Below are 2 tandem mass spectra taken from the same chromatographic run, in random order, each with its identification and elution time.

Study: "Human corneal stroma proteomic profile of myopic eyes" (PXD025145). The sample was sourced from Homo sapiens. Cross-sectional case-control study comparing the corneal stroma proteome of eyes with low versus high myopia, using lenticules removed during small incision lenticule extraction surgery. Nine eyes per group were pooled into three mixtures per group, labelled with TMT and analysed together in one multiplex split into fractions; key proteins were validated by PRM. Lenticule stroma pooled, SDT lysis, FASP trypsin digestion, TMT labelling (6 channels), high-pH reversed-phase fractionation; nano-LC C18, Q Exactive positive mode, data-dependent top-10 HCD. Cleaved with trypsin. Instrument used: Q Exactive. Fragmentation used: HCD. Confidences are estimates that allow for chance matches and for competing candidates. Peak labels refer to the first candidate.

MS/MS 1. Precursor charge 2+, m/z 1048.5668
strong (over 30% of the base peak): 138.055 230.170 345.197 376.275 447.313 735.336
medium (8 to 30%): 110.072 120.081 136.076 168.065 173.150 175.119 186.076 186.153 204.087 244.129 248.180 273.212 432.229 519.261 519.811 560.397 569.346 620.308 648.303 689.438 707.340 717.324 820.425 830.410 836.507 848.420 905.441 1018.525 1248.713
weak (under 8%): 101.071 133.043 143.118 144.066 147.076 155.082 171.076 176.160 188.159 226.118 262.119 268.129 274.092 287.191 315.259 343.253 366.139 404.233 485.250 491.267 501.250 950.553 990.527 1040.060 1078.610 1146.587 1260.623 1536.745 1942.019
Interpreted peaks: cleaved tag 230.170, y1 376.275, y2 447.313, b5 735.336, b1 345.197, b7 905.441, b4 648.303, y3 560.397, imm. F 120.081, a4 620.308, b6 848.420, b2 432.229, b8 1018.525, b3 519.261, a6 820.425, y5 836.507, b5-18 717.324, y4 689.438, a5 707.340, y9 1248.713, b6-18 830.410, a3 491.267, y6 950.553, imm. Q 101.071, b9 1146.587, y7 1078.610, a2 404.233, a8 990.527, b10 1260.623, b12 1536.745, p-17(2+) 1040.060, b3-18 501.250, internal NF 262.119
Ranked matches: {"[TMT6plex]-DSSESIGLQNFEIAK[TMT6plex]": "99%"}
Elution time: 70.4 minutes

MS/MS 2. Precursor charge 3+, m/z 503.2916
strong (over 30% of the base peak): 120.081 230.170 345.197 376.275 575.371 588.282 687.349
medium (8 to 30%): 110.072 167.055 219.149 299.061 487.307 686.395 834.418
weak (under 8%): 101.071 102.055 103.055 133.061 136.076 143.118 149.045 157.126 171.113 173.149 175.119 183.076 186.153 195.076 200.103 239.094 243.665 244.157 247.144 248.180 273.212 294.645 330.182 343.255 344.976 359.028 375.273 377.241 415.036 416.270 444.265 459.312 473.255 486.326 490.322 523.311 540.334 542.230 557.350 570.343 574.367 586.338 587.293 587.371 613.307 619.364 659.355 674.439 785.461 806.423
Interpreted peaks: imm. F 120.081, b3 588.282, y1 376.275, cleaved tag 230.170, b1 345.197, y3 575.371, b4 687.349, b5 834.418, y2-17 487.307, internal VF-28 219.149, y4 674.439, b2 473.255, a5 806.423, a4 659.355, y2-17(2+) 244.157, imm. Q 101.071, internal VA-28 143.118, internal AQ 200.103, y2-18 486.326, internal VA 171.113, internal VF 247.144
Ranked matches: {"[TMT6plex]-DQN[Deamidated]VFVAQK[TMT6plex]": "90%"}
Elution time: 44.9 minutes